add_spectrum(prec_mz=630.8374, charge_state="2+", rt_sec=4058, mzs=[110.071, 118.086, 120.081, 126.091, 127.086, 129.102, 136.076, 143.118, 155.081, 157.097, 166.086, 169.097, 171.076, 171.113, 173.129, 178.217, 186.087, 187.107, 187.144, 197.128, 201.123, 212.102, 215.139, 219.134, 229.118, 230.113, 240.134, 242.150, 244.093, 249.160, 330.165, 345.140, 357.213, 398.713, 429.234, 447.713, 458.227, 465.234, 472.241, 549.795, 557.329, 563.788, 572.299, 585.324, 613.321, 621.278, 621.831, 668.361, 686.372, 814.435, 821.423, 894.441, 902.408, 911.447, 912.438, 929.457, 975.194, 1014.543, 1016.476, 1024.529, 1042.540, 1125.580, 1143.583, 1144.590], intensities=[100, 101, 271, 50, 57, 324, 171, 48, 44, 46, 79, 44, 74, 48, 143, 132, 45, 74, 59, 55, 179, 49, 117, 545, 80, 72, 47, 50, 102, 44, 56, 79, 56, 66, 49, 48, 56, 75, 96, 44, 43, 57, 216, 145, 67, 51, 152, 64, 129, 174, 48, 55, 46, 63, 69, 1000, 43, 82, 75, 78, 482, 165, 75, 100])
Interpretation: KLDDLTQDLTV
ID confidence: high
Mods: none; Formula: C54H93N13O21; Theoretical neutral mass: 1259.6609 Da; Error: -0.5 ppm; Protein: Centrosomal protein 43 (CEP43, O95684); Species: Homo sapiens; Observed mass: 1259.660 Da
Matched peaks:
- y1, 118.086
- int(LT-CO), 187.144
- int(LT-H2O), 197.128
- y2-H2O, 201.123
- int(TQ-H2O), 212.102
- int(LT), 215.139
- y2, 219.134
- int(LD), 229.118
- int(TQ), 230.113
- int(QD), 244.093
- int(DLT), 330.165
- int(TQD), 345.140
- b3, 357.213
- b7-H2O^2, 398.713
- y4-H2O, 429.234
- int(DLTQ), 458.227
- b8^2, 465.234
- b4, 472.241
- a5, 557.329
- b10-NH3^2, 563.788
- b10^2, 572.299
- b5, 585.324
- prec-H2O^2, 621.831
- b6-H2O, 668.361
- b6, 686.372
- b7, 814.435
- b8-H2O, 911.447
- b8-NH3, 912.438
- b8, 929.457
- a9, 1014.543
- b9-H2O, 1024.529
- b9, 1042.540
- b10-H2O, 1125.580
- b10, 1143.583
- b10+i, 1144.590

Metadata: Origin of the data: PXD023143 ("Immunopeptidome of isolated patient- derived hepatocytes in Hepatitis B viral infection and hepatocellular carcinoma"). The material is from Homo sapiens. The study maps HLA class I peptides presented by primary hepatocytes isolated from liver tissue of patients with HBV infection and/or hepatocellular carcinoma, to find HBV-derived and tumour-associated antigen peptides for immunotherapy. Hepatocytes from tumour-free and tumour tissues were isolated without perfusion, HLA-I complexes were immunoprecipitated, and the eluted peptides were identified by LC-MS/MS. Sample conditions: extract: HLA-I bound peptides (immunoprecipitation). Prep note: protease digestion skipped. Fragmentation: HCD; instrument: Orbitrap Fusion Lumos.